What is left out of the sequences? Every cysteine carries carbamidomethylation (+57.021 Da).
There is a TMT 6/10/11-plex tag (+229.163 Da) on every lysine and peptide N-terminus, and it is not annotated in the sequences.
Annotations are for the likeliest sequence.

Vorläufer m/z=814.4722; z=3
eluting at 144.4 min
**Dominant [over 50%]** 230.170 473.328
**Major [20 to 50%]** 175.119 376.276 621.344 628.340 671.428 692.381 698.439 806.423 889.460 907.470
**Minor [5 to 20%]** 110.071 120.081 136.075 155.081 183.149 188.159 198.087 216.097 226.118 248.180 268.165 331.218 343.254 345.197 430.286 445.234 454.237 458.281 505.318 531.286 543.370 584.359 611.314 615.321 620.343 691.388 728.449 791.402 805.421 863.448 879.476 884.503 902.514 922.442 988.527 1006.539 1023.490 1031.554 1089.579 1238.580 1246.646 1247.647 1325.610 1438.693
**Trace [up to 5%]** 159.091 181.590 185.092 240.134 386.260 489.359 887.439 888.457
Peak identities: 376.276 is y_1 +K, 473.328 is y_2 +P, 698.439 is y_4 +PQ, 331.218 is b_1 +T, 430.286 is b_2 +V, 543.370 is b_3 +L, 671.428 is b_4 +Q, 728.449 is b_5 +G, 902.514 is b_7 +SS, 1031.554 is b_8 +E, 1246.646 is b_11 +GTG, 584.359 is y_3-NH3, 884.503 is b_7-H2O, 198.087 is int. GTG-H2O, 216.097 is int. GTG, 230.170 is tag ion, 1247.647 is b_11 13C
Ranking: {"TVLQGSSEGTGLSALLPQPK": "very high, 99%"}
Modified residues: only the fixed ones
Precursor error: +0.2 ppm
Intensity explained: 44%
Cleavages seen: 11 of 19
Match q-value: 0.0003
Observed mass: 2440.395 Da
Residues the ladder does not order: G9-G11, L12-L16, P17-Q18
Apparently also in the isolation window: DLYANTVLSGGTTMYPGIADR [z=3] - 175.119 is y_1, 458.281 is b_2, 531.286 is y_5, 621.344 is b_3, 628.340 is y_6, 692.381 is b_4, 791.402 is y_7, 806.423 is b_5, 907.470 is b_6, 922.442 is y_8, 1006.539 is b_7, 1023.490 is y_9, 1238.580 is y_12, 1325.610 is y_13, 1438.693 is y_14

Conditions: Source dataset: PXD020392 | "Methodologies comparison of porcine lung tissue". Source species: Sus scrofa domesticus. Sample details: material: lung tissue; tmt mix: control and hydrogen sulfide inhalation lung samples; fraction: fraction 4. Digestion of the proteins employed trypsin. Instrument and fragmentation method: Orbitrap Fusion Lumos, HCD.